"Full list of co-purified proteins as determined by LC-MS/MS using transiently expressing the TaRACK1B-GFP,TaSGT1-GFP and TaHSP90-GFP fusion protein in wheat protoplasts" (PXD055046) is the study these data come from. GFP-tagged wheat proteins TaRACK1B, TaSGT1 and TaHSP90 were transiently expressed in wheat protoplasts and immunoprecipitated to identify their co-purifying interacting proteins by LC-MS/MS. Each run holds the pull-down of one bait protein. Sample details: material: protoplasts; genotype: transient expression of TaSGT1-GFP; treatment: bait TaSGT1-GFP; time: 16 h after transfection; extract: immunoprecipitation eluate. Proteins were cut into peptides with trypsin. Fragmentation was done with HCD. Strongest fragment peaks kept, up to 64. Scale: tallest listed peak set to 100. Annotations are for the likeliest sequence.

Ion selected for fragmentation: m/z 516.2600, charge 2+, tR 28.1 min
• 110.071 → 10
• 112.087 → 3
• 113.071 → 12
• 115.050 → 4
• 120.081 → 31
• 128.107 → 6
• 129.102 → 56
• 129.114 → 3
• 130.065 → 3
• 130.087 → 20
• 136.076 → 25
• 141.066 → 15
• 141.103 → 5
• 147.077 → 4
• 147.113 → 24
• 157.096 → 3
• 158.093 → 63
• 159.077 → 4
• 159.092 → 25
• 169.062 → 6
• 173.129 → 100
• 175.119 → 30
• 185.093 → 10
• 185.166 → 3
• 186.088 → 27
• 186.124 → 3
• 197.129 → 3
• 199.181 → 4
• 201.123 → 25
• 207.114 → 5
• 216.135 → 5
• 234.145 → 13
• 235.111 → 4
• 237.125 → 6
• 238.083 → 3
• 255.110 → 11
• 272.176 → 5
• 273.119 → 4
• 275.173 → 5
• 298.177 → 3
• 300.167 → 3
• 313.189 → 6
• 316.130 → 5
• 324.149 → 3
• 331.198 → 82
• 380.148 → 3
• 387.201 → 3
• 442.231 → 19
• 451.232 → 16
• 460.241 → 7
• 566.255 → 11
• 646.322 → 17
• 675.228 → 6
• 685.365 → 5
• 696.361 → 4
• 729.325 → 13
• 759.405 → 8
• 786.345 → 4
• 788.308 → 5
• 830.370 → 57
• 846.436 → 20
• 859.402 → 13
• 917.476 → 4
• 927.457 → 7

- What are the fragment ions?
  147.11 is y1 +K, 234.15 is y2 +S, 331.20 is y3 +P, 460.24 is y4 +E, 646.32 is y5 +W, 759.41 is y6 +L, 846.44 is y7 +S, 917.48 is y8 +A, 186.09 is b2 +NA, 273.12 is b3 +S, 129.10 is y1-H2O, 130.09 is y1-NH3, 216.14 is y2-H2O, 313.19 is y3-H2O, 442.23 is y4-H2O, 169.06 is b2-NH3, 255.11 is b3-H2O, 158.09 is a2, 387.20 is SLW internal, 159.09 is immonium W

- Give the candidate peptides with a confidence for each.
  NASLWEPSK
Confidence in the match: 0.99

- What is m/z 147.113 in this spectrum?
  The m/z 147.113 peak is y1, meaning the last residue (K), charge 1+.

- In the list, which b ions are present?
  b2 and b3.

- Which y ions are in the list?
  y1, y2, y3, y4, y5, y6, y7 and y8.